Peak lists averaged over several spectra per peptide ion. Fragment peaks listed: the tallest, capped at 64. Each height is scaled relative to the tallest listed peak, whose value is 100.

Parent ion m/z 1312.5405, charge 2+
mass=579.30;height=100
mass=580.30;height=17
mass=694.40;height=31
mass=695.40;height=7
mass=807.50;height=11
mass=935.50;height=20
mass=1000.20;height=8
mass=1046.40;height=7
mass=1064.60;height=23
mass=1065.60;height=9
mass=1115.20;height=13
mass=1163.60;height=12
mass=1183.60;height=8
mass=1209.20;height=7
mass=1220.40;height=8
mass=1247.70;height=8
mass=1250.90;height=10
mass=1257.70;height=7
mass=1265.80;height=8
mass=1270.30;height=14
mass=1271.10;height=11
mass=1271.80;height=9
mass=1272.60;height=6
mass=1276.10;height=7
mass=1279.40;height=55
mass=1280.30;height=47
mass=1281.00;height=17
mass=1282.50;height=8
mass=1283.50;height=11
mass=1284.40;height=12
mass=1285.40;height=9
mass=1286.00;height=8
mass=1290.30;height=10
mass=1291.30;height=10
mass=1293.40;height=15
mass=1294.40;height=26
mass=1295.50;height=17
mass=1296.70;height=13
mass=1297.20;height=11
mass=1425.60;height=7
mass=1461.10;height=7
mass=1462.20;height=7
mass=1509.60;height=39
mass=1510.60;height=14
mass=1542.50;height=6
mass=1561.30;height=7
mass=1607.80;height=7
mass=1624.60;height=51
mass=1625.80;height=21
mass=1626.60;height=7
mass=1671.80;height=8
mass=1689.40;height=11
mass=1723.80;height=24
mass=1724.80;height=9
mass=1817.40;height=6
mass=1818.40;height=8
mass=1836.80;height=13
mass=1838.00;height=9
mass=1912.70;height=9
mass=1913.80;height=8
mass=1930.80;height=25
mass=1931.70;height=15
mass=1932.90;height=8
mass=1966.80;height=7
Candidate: C[+57.0215]YDGYELVDGEC[+57.0215]VEQLDPC[+57.0215]FR
Confidence in the match: 99%
Modifications: carbamidomethylation on C1, carbamidomethylation on C12 and carbamidomethylation on C19 | Matched intensity: 50% | Cleavages seen: 10 of 20 | Order taken from the database: C1-E6, G10-C12, P18-R21
Marked peaks: 579.30 (y4), 1624.60 (y13), 1509.60 (y12), 694.40 (y5), 1930.80 (b16), 1723.80 (y14), 1064.60 (y8), 935.50 (y7), 580.30 (y4 iso1), 1931.70 (b16 iso1), 1510.60 (y12 iso1), 1836.80 (y15), 1163.60 (y9), 1283.50 (b11-H2O), 807.50 (y6), 1724.80 (y14 iso1), 1912.70 (b16-H2O), 1065.60 (y8 iso1), 1838.00 (y15 iso1), 1000.20 (b8), 1671.80 (b14-H2O), 1607.80 (y13-NH3), 695.40 (y5 iso1), 1046.40 (y8-H2O), 1542.50 (b13-H2O)

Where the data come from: The biological source of the sample is Rattus norvegicus. Fragmentation: CID. The fragment scans are low resolution (about ±0.5 m/z).